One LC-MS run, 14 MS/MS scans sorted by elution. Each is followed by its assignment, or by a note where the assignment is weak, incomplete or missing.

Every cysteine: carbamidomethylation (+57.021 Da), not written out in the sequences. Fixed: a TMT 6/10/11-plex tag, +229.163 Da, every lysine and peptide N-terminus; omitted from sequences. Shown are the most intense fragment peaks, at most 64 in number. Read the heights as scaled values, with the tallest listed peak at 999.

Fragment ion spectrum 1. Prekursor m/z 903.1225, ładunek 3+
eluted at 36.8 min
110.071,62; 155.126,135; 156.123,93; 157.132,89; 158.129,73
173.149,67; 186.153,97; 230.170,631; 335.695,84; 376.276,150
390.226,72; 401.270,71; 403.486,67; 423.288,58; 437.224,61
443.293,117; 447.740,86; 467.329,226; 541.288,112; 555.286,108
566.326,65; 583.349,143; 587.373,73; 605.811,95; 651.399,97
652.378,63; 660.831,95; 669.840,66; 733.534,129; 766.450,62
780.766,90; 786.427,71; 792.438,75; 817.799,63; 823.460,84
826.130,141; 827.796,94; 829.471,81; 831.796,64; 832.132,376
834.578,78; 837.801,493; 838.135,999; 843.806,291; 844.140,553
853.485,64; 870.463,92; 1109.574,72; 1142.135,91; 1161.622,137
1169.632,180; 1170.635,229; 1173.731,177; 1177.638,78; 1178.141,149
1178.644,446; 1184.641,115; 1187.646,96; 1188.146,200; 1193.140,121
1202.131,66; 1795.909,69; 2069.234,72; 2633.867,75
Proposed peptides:
1. GRAS[Phospho]SHSSQTQGGGS[Phospho]VTKK [low, 60%]
2. GRASS[Phospho]HSSQTQGGGS[Phospho]VTKK [very low, 30%]
3. GRASSHS[Phospho]SQTQGGGS[Phospho]VTKK [very low, 5%]
Taxon: Homo sapiens; Precursor neutral mass: 2706.346 Da
Peak labels for the leading candidate: 376.28 [y1] | 733.53 [y2] | 834.58 [y3] | 467.33 [y4++] | 443.29 [b2] | 1173.73 [y8-H3PO4] | 587.37 [y8-H3PO4++] | 651.40 [y9-H3PO4++] | 583.35 [b4-H3PO4] | 335.70 [b5-H3PO4++] | 447.74 [b7-H3PO4++] | 1109.57 [b9-H3PO4] | 555.29 [b9-H3PO4++] | 605.81 [b10-H3PO4++] | 669.84 [b11-H3PO4++] | 870.46 [precursor-H3PO4+++] | 110.07 [immonium H] | 230.17 [whole tag]

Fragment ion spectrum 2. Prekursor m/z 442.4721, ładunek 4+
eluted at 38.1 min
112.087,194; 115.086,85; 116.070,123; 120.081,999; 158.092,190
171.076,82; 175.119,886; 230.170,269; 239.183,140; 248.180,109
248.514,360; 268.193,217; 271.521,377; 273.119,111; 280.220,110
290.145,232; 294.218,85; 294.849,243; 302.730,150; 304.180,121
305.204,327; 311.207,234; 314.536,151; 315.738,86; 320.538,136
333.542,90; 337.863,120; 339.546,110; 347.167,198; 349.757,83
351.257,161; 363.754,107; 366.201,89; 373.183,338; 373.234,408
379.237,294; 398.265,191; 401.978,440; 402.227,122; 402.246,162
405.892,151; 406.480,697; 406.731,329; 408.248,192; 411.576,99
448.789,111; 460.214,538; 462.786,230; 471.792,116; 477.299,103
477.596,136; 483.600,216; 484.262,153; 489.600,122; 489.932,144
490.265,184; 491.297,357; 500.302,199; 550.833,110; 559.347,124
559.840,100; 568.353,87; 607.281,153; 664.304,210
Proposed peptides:
1. KRSEGFS[Phospho]M[Oxidation]DR [low, 50%]
2. KRS[Phospho]EGFSM[Oxidation]DR [low, 45%]
Taxon: Homo sapiens; Precursor neutral mass: 1765.859 Da
Peak labels for the leading candidate: 175.12 [y1] | 290.15 [y2] | 294.22 [b1++] | 248.51 [b2+++] | 320.54 [b4+++] | 339.55 [b5+++] | 158.09 [y1-NH3] | 273.12 [y2-NH3] | 373.18 [y3-CH4SO] | 363.75 [b2-NH3++] | 471.79 [b4-NH3++] | 500.30 [b5-NH3++] | 112.09 [immonium R-NH3] | 120.08 [immonium F] | 230.17 [whole tag]

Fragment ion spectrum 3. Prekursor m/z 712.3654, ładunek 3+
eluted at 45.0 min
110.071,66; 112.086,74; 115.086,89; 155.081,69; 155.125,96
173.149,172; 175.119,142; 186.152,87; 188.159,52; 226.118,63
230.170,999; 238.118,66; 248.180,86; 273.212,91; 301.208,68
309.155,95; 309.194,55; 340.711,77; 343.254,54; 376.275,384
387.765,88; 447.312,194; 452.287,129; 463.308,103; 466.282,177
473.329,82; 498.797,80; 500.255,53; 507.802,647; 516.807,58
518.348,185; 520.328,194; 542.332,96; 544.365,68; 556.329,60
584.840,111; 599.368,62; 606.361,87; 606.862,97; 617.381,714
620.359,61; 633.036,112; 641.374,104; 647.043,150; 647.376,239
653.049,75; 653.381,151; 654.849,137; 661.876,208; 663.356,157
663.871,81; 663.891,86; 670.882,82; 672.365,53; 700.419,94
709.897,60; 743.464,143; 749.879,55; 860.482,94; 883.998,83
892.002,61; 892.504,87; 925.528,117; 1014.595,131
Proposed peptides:
1. AKGSET[Phospho]PGAT[Phospho]PGSK [very high, 98%]
Taxon: Homo sapiens; Precursor neutral mass: 2134.074 Da
Peak labels: 376.28 [y1] | 463.31 [y2] | 520.33 [y3] | 617.38 [y4] | 309.19 [y4++] | 301.21 [b1] | 466.28 [b5++] | 599.37 [y4-H2O] | 700.42 [y5-H3PO4] | 925.53 [y8-H3PO4] | 1014.60 [b6-H3PO4] | 507.80 [b6-H3PO4++] | 556.33 [b7-H3PO4++] | 584.84 [b8-H3PO4++] | 620.36 [b9-H3PO4++] | 273.21 [a1] | 226.12 [int(PGA)] | 230.17 [whole tag]

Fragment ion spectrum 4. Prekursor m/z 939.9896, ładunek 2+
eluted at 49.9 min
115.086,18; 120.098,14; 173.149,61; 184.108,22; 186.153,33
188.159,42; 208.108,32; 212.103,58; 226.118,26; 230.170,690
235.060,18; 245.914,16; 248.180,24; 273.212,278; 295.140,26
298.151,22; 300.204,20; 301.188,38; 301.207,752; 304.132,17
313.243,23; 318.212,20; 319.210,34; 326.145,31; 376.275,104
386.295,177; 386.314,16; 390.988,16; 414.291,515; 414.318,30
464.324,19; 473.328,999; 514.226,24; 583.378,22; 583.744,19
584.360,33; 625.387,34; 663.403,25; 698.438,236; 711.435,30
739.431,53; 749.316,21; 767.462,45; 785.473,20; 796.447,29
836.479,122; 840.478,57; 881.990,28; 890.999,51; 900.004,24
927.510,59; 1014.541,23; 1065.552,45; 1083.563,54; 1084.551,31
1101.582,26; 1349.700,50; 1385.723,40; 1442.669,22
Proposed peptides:
1. ALPNNTSSS[Phospho]PQPK [high, 95%]
2. ALPNNTSS[Phospho]SPQPK [very low, 5%]
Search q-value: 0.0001; Taxon: Homo sapiens; Precursor neutral mass: 1877.965 Da
Peak labels for the leading candidate: 376.28 [y1] | 473.33 [y2] | 698.44 [y4] | 301.21 [b1] | 414.29 [b2] | 625.39 [b4] | 739.43 [b5] | 840.48 [b6] | 927.51 [b7] | 1014.54 [b8] | 583.38 [y3-H2O] | 584.36 [y3-NH3] | 767.46 [y5-H3PO4] | 1083.56 [b9-H3PO4] | 273.21 [a1] | 386.30 [a2] | 711.44 [a5] | 891.00 [precursor-H3PO4++] | 184.11 [int(PN-CO)] | 212.10 [int(PN)] | 226.12 [int(PQ)] | 326.15 [int(PNN)] | 514.23 [int(PNNTS)] | 230.17 [whole tag]

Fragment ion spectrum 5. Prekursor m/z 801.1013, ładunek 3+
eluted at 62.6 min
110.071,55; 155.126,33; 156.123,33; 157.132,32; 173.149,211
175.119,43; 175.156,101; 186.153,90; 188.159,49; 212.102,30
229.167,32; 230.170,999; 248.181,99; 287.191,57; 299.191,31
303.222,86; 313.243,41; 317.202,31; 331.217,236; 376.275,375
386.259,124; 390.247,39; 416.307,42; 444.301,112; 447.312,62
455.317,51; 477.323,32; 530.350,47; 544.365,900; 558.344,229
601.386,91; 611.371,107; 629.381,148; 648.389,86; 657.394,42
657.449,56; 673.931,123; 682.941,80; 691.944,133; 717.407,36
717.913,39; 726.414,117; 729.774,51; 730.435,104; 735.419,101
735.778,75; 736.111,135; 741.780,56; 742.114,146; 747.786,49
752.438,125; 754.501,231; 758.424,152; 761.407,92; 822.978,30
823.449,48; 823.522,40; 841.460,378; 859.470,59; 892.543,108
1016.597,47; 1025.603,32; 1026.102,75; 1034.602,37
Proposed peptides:
1. TLNAET[Phospho]PKSS[Phospho]PLPAK [low, 45%]
2. TLNAETPKS[Phospho]S[Phospho]PLPAK [low, 40%]
Taxon: Homo sapiens; Precursor neutral mass: 2400.282 Da
Peak labels for the leading candidate: 376.28 [y1] | 447.31 [y2] | 544.37 [y3] | 657.45 [y4] | 754.50 [y5] | 331.22 [b1] | 444.30 [b2] | 558.34 [b3] | 629.38 [b4] | 758.42 [b5] | 823.52 [y6-H3PO4] | 682.94 [y9-H3PO4++] | 611.37 [b4-H2O] | 841.46 [b6-H3PO4] | 648.39 [b8-H3PO4++] | 303.22 [a1] | 416.31 [a2] | 530.35 [a3] | 601.39 [a4] | 455.32 [int(PK)] | 230.17 [whole tag]

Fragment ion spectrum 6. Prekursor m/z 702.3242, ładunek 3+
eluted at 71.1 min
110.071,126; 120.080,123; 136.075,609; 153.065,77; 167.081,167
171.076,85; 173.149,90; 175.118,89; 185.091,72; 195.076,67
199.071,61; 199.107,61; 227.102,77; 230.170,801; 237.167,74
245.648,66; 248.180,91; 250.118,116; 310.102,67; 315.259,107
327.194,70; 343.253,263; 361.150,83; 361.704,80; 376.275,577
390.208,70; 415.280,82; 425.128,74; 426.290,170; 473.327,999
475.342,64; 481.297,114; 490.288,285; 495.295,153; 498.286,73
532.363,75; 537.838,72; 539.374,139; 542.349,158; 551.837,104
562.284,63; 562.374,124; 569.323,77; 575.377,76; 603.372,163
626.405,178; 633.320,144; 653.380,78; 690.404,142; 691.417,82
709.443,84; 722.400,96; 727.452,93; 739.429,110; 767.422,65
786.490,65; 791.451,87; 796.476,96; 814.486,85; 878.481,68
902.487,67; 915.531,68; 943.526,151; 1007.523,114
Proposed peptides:
1. LM[Oxidation]LSTSEYS[Phospho]QS[Phospho]PK [low, 60%]
2. LM[Oxidation]LSTSEY[Phospho]SQS[Phospho]PK [very low, 35%]
Taxon: Homo sapiens; Precursor neutral mass: 2103.951 Da
Peak labels for the leading candidate: 376.28 [y1] | 473.33 [y2] | 237.17 [y2++] | 343.25 [b1] | 490.29 [b2] | 603.37 [b3] | 690.40 [b4] | 791.45 [b5] | 878.48 [b6] | 1007.52 [b7] | 542.35 [y3-H3PO4] | 426.29 [b2-CH4SO] | 539.37 [b3-CH4SO] | 626.41 [b4-CH4SO] | 727.45 [b5-CH4SO] | 814.49 [b6-CH4SO] | 943.53 [b7-CH4SO] | 315.26 [a1] | 575.38 [a3] | 136.08 [immonium Y] | 230.17 [whole tag]

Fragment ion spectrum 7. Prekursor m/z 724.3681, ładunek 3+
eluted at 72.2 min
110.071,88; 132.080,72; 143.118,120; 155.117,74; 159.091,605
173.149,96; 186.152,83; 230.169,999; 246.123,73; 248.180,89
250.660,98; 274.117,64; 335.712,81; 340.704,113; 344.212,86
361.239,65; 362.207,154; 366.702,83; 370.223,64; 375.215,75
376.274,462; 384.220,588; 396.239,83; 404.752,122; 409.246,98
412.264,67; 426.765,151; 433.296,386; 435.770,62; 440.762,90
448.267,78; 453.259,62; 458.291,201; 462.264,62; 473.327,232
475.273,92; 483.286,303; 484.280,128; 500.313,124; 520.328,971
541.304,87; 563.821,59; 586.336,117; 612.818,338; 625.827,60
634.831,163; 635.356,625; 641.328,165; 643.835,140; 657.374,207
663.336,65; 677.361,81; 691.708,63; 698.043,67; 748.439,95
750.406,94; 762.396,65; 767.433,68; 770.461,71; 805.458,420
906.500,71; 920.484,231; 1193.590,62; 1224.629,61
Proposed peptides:
1. NRPT[Phospho]SISWDGLDSGK [moderate, 75%]
2. NRPTS[Phospho]ISWDGLDSGK [very low, 25%]
Taxon: Homo sapiens; Precursor neutral mass: 2170.082 Da
Peak labels for the leading candidate: 376.27 [y1] | 433.30 [y2] | 520.33 [y3] | 635.36 [y4] | 748.44 [y5] | 805.46 [y6] | 920.48 [y7] | 1193.59 [y9] | 344.21 [b1] | 500.31 [b2] | 250.66 [b2++] | 483.29 [b2-NH3] | 340.70 [b4-H3PO4++] | 767.43 [b5-H3PO4] | 384.22 [b5-H3PO4++] | 440.76 [b6-H3PO4++] | 484.28 [b7-H3PO4++] | 634.83 [b9-H3PO4++] | 663.34 [b10-H3PO4++] | 691.71 [precursor-H3PO4+++] | 246.12 [int(SW-CO)] | 274.12 [int(SW)] | 159.09 [immonium W] | 230.17 [whole tag]

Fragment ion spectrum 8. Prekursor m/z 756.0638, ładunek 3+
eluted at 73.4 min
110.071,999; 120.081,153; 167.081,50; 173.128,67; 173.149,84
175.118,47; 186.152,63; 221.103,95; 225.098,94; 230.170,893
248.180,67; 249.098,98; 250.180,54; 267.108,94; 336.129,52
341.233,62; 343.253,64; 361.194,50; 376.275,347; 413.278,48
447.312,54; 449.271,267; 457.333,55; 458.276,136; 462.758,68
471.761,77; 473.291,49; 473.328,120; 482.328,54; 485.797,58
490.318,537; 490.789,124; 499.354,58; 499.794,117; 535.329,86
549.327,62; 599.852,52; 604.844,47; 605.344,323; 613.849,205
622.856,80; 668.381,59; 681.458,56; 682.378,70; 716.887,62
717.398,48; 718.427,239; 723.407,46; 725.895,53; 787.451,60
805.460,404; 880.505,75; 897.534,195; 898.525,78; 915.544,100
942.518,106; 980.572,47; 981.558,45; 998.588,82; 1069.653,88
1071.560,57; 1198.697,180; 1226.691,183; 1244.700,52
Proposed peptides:
1. LRLS[Phospho]TDTVEHSLDNK [low, 60%]
2. LRLSTDT[Phospho]VEHSLDNK [very low, 35%]
Taxon: Homo sapiens; Precursor neutral mass: 2265.170 Da
Peak labels for the leading candidate: 376.28 [y1] | 490.32 [y2] | 605.34 [y3] | 718.43 [y4] | 805.46 [y5] | 942.52 [y6] | 471.76 [y6++] | 1071.56 [y7] | 343.25 [b1] | 499.35 [b2] | 250.18 [b2++] | 473.29 [y2-NH3] | 787.45 [y5-H2O] | 462.76 [y6-H2O++] | 482.33 [b2-NH3] | 681.46 [b4-H3PO4] | 341.23 [b4-H3PO4++] | 897.53 [b6-H3PO4] | 449.27 [b6-H3PO4++] | 998.59 [b7-H3PO4] | 499.79 [b7-H3PO4++] | 549.33 [b8-H3PO4++] | 1226.69 [b9-H3PO4] | 613.85 [b9-H3PO4++] | 682.38 [b10-H3PO4++] | 725.90 [b11-H3PO4++] | 723.41 [precursor-H3PO4+++] | 225.10 [int(HS)] | 249.10 [int(EH-H2O)] | 267.11 [int(EH)] | 110.07 [immonium H] | 230.17 [whole tag]

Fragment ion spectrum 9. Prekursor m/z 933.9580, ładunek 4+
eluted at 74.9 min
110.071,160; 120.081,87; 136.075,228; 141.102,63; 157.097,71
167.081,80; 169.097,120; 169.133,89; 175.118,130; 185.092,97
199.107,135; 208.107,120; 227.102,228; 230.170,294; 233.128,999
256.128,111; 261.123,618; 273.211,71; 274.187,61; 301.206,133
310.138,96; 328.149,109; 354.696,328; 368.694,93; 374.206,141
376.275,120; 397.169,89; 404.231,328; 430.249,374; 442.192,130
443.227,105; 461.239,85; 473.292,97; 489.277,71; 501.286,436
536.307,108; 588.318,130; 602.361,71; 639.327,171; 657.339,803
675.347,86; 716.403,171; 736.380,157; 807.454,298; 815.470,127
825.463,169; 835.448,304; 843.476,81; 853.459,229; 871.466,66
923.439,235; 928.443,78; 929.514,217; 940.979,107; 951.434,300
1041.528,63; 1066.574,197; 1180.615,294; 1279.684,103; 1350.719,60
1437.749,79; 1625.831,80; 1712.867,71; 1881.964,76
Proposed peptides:
1. AEASS[Phospho]PVPYLSPETNPASSTSAVNHNVNLTNVR [high, 90%]
Taxon: Homo sapiens; Precursor neutral mass: 3731.803 Da
Peak labels: 175.12 [y1] | 274.19 [y2] | 489.28 [y4] | 602.36 [y5] | 716.40 [y6] | 815.47 [y7] | 929.51 [y8] | 1066.57 [y9] | 1180.62 [y10] | 1279.68 [y11] | 1350.72 [y12] | 1437.75 [y13] | 1625.83 [y15] | 1712.87 [y16] | 940.98 [y18++] | 301.21 [b1] | 430.25 [b2] | 501.29 [b3] | 588.32 [b4] | 951.43 [b7] | 657.34 [b5-H3PO4] | 853.46 [b7-H3PO4] | 273.21 [a1] | 473.29 [a3] | 923.44 [a7] | 141.10 [int(PA-CO)] | 157.10 [int(SP-CO)] | 167.08 [int(SP-H2O)] | 169.10 [int(PA)] | 185.09 [int(SP)] | 199.11 [int(PE-CO)] | 227.10 [int(PE)] | 233.13 [int(PY-CO)] | 256.13 [int(PAS)] | 261.12 [int(PY)] | 310.14 [int(PET-H2O)] | 328.15 [int(PET)] | 374.21 [int(PYL)] | 442.19 [int(PETN)] | 443.23 [int(NLTN)] | 461.24 [int(PYLS)] | 110.07 [immonium H] | 136.08 [immonium Y] | 230.17 [whole tag]

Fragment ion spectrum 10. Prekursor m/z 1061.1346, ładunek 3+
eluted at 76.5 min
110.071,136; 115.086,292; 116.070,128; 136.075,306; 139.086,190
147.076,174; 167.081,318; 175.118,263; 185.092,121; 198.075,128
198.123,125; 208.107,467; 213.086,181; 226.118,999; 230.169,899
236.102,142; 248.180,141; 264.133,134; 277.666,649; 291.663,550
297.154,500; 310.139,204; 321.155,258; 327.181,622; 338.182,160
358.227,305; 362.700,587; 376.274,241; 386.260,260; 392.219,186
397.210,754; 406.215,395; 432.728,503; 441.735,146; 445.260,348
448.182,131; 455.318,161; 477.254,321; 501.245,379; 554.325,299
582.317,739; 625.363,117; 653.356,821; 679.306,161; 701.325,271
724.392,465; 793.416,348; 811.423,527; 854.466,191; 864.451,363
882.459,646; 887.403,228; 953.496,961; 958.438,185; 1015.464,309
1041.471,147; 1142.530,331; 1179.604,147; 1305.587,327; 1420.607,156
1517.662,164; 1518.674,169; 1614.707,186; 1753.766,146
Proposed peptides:
1. QSHAASAAPQASS[Phospho]PPDYTM[Oxidation]AWAEYYR [low, 50%]
2. QSHAASAAPQAS[Phospho]SPPDYTM[Oxidation]AWAEYYR [very low, 20%]
3. QSHAASAAPQASSPPDYT[Phospho]M[Oxidation]AWAEYYR [very low, 15%]
4. QSHAASAAPQASSPPDY[Phospho]TM[Oxidation]AWAEYYR [very low, 10%]
Taxon: Homo sapiens; Precursor neutral mass: 3180.382 Da
Peak labels for the leading candidate: 175.12 [y1] | 338.18 [y2] | 501.25 [y3] | 701.33 [y5] | 887.40 [y6] | 958.44 [y7] | 358.23 [b1] | 445.26 [b2] | 582.32 [b3] | 291.66 [b3++] | 653.36 [b4] | 327.18 [b4++] | 724.39 [b5] | 362.70 [b5++] | 811.42 [b6] | 406.22 [b6++] | 882.46 [b7] | 441.74 [b7++] | 953.50 [b8] | 477.25 [b8++] | 321.16 [y2-NH3] | 1041.47 [y8-CH4SO] | 1142.53 [y9-CH4SO] | 1305.59 [y10-CH4SO] | 1420.61 [y11-CH4SO] | 1517.66 [y12-CH4SO] | 793.42 [b6-H2O] | 397.21 [b6-H2O++] | 864.45 [b7-H2O] | 432.73 [b7-H2O++] | 554.33 [a3] | 625.36 [a4] | 854.47 [a7] | 185.09 [int(PD-CO)] | 198.12 [int(PQ-CO)] | 213.09 [int(PD)] | 226.12 [int(PQ)] | 297.15 [int(APQ)] | 310.14 [int(PPD)] | 110.07 [immonium H] | 136.08 [immonium Y] | 230.17 [whole tag] | 1518.67 [y12-CH4SO iso1]

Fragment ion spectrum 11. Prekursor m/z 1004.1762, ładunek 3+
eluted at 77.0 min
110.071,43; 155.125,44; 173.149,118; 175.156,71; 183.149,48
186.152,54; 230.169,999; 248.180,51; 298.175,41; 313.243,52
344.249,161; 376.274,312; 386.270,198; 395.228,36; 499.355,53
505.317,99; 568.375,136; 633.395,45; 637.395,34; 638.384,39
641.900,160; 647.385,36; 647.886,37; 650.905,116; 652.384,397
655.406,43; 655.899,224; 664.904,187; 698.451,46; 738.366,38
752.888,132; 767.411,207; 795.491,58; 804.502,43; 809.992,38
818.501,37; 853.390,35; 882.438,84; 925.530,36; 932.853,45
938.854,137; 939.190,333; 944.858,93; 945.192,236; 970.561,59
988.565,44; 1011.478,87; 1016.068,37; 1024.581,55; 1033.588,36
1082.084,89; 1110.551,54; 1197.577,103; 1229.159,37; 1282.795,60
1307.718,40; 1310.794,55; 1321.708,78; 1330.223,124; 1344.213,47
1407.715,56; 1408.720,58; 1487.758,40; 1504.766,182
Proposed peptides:
1. RLS[Phospho]SAS[Phospho]TGKPPLSVEDDFEK [very low, 30%]
2. RLSS[Phospho]AS[Phospho]TGKPPLSVEDDFEK [very low, 25%]
3. RLS[Phospho]SAST[Phospho]GKPPLSVEDDFEK [very low, 15%]
4. RLSS[Phospho]AST[Phospho]GKPPLSVEDDFEK [very low, 15%]
Precursor neutral mass: 3009.507 Da
Peak labels for the leading candidate: 376.27 [y1] | 505.32 [y2] | 652.38 [y3] | 767.41 [y4] | 882.44 [y5] | 1011.48 [y6] | 1110.55 [y7] | 1197.58 [y8] | 1407.72 [y10] | 1504.77 [y11] | 752.89 [y11++] | 386.27 [b1] | 499.36 [b2] | 568.38 [b3-H3PO4] | 655.41 [b4-H3PO4] | 298.18 [int(PLS)] | 395.23 [int(PPLS)] | 230.17 [whole tag] | 1408.72 [y10 iso1]

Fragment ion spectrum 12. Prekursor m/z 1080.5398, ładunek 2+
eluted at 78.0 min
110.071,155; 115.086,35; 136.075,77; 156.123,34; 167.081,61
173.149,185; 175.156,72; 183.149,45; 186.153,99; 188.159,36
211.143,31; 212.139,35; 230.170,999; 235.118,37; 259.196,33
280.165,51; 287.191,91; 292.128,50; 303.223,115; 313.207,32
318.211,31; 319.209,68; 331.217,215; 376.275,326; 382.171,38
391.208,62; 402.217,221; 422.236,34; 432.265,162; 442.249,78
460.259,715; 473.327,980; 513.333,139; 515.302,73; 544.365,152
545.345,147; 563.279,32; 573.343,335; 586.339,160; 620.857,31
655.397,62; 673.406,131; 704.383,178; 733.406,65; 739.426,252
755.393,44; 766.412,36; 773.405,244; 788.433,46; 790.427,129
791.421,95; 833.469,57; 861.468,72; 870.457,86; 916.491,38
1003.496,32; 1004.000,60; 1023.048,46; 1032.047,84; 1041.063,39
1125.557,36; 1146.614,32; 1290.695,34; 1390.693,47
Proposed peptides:
1. TEIMS[Phospho]PLYQDEAPK [high, 90%]
2. TEIMSPLY[Phospho]QDEAPK [very low, 10%]
Taxon: Homo sapiens; Precursor neutral mass: 2159.065 Da
Peak labels for the leading candidate: 376.28 [y1] | 473.33 [y2] | 544.37 [y3] | 673.41 [y4] | 788.43 [y5] | 916.49 [y6] | 331.22 [b1] | 460.26 [b2] | 573.34 [b3] | 704.38 [b4] | 655.40 [y4-H2O] | 442.25 [b2-H2O] | 773.41 [b5-H3PO4] | 870.46 [b6-H3PO4] | 1146.61 [b8-H3PO4] | 303.22 [a1] | 432.27 [a2] | 545.35 [a3] | 183.15 [int(PL-CO)] | 211.14 [int(PL)] | 292.13 [int(YQ)] | 136.08 [immonium Y] | 230.17 [whole tag]

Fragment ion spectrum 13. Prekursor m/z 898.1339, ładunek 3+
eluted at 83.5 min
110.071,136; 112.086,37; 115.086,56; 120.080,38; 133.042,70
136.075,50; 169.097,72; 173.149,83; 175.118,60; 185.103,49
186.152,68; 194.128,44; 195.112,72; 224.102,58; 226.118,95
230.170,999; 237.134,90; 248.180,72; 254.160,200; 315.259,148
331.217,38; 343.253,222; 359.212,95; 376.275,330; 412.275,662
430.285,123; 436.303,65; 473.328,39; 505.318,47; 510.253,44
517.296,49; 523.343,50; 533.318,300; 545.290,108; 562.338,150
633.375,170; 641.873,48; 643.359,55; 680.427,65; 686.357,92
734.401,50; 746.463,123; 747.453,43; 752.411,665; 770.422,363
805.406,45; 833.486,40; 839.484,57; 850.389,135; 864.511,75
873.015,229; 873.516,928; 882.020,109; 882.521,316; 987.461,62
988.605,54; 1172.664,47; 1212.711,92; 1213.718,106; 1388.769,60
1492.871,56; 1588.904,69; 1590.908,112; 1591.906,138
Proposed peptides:
1. LS[Phospho]PQDPRPLS[Phospho]PGALQLAGEK [high, 90%]
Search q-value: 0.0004; Taxon: Homo sapiens; Precursor neutral mass: 2691.380 Da
Peak labels: 376.28 [y1] | 505.32 [y2] | 562.34 [y3] | 633.38 [y4] | 746.46 [y5] | 1212.71 [y10] | 343.25 [b1] | 510.25 [b2] | 850.39 [b5] | 873.02 [y15-H3PO4++] | 412.28 [b2-H3PO4] | 752.41 [b5-H3PO4] | 315.26 [a1] | 226.12 [int(PGA)] | 112.09 [immonium R-NH3] | 230.17 [whole tag] | 1213.72 [y10 iso1]

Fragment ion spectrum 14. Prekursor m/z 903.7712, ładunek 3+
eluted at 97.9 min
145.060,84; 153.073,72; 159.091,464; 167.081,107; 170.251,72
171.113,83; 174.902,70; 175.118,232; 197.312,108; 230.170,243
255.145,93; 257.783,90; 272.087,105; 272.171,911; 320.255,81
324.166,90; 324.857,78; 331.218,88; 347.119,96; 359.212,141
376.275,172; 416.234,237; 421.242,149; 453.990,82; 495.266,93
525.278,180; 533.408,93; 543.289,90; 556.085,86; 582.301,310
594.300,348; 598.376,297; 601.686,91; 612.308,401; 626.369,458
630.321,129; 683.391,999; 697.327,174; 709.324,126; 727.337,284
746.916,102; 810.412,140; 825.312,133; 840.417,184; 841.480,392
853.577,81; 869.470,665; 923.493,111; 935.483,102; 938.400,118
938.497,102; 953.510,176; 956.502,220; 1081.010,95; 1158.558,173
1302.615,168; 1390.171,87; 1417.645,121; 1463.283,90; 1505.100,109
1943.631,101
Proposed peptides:
1. EGPLGWSSDGSLGSVLLDSPSS[Phospho]PR [low, 50%]
2. EGPLGWSSDGSLGSVLLDS[Phospho]PSSPR [low, 40%]
3. EGPLGWSSDGSLGSVLLDSPS[Phospho]SPR [very low, 5%]
Taxon: Homo sapiens; Precursor neutral mass: 2708.292 Da
Peak labels for the leading candidate: 175.12 [y1] | 272.17 [y2] | 825.31 [y7] | 938.40 [y8] | 359.21 [b1] | 416.23 [b2] | 626.37 [b4] | 683.39 [b5] | 869.47 [b6] | 956.50 [b7] | 1158.56 [b9] | 1302.62 [b11] | 255.15 [y2-NH3] | 525.28 [y5-H3PO4] | 612.31 [y6-H3PO4] | 727.34 [y7-H3PO4] | 840.42 [y8-H3PO4] | 953.51 [y9-H3PO4] | 938.50 [b7-H2O] | 331.22 [a1] | 598.38 [a4] | 841.48 [a6] | 145.06 [int(GS)] | 171.11 [int(LG)] | 347.12 [int(SSDG)] | 159.09 [immonium W] | 230.17 [whole tag]

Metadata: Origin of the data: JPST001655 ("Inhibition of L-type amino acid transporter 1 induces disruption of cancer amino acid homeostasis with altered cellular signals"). In terms of species, the sample is from Homo sapiens. Phosphoproteomics of three human biliary tract cancer cell lines treated briefly with the LAT1 inhibitor JPH203 versus untreated controls. Cells were treated for 15 or 30 minutes to find immediate phosphorylation signaling changes. Recorded for this sample: material: biliary tract cancer cells; strain: KKU-100; time: 15 min; extract: Fe(III)-IMAC phosphopeptide enrichment. The peptides result from digestion with trypsin. These spectra were measured on Q Exactive.